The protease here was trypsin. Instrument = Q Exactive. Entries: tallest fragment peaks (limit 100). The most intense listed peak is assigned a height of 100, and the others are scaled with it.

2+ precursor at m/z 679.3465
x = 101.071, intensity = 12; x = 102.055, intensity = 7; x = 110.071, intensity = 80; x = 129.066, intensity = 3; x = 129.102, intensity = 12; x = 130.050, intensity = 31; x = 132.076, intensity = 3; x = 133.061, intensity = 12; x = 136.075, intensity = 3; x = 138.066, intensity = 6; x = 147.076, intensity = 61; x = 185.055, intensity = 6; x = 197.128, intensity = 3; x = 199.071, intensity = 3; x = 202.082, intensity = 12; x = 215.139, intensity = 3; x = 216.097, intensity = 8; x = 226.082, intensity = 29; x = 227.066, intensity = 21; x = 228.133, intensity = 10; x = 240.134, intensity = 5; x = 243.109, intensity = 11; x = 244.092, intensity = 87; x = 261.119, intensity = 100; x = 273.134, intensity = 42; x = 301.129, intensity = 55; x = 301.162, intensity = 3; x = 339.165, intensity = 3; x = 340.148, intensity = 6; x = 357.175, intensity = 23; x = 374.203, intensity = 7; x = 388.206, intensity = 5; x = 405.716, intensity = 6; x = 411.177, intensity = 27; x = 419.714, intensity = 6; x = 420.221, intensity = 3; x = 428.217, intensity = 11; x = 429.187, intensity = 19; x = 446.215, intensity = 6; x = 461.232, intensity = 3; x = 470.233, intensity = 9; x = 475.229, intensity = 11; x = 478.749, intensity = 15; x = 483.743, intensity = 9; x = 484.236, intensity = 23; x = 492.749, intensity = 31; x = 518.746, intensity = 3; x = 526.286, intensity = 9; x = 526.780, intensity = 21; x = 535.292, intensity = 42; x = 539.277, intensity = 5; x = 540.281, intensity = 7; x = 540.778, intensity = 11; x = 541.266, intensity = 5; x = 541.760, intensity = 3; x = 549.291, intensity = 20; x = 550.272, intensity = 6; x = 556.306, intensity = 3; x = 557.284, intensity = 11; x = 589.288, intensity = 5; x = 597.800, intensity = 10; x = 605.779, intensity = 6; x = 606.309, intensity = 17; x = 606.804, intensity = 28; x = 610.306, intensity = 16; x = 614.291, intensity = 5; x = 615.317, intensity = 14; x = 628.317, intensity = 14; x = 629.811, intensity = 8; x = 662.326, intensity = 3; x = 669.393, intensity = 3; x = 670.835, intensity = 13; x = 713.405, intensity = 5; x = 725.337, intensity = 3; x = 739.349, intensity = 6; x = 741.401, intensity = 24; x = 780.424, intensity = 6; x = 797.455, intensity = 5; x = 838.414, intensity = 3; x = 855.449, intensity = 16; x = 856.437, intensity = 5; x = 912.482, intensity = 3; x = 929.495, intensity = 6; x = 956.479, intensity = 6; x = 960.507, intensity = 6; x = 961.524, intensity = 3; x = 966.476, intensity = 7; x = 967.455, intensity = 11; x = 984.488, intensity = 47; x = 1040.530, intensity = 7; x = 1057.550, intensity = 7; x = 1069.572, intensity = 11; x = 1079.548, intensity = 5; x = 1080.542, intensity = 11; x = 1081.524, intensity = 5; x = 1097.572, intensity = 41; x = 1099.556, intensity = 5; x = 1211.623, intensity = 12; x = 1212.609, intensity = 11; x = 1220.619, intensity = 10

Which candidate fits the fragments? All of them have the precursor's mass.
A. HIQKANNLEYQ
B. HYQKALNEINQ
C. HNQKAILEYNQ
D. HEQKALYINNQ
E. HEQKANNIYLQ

HYQKALNEINQ, choice B.

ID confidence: very strong
Peaks accounted for: {"101.071": "immonium Q", "102.055": "immonium E", "110.071": "immonium H", "129.066": "y1-H2O", "130.050": "y1-NH3", "136.075": "immonium Y", "147.076": "y1", "228.133": "int. LN", "243.109": "y2-H2O", "244.092": "y2-NH3", "261.119": "y2", "273.134": "a2", "301.129": "b2", "357.175": "y3-NH3", "374.203": "y3", "411.177": "b3-H2O", "419.714": "b7-NH3^2+", "420.221": "int. YQK", "429.187": "b3", "483.743": "b8-H2O^2+", "484.236": "b8-NH3^2+", "492.749": "b8^2+", "539.277": "b4-H2O", "540.281": "b9-H2O^2+", "540.778": "b9-NH3^2+", "549.291": "b9^2+", "557.284": "b4", "597.800": "b10-NH3^2+", "606.309": "b10^2+", "610.306": "b5-H2O", "628.317": "b5", "670.835": "p-NH3^2+", "713.405": "a6", "741.401": "b6", "838.414": "b7-NH3", "855.449": "b7", "912.482": "y8-NH3", "929.495": "y8", "966.476": "b8-H2O", "967.455": "b8-NH3", "984.488": "b8", "1040.530": "y9-NH3", "1057.550": "y9", "1069.572": "a9", "1079.548": "b9-H2O", "1080.542": "b9-NH3", "1097.572": "b9", "1211.623": "b10", "1220.619": "y10"}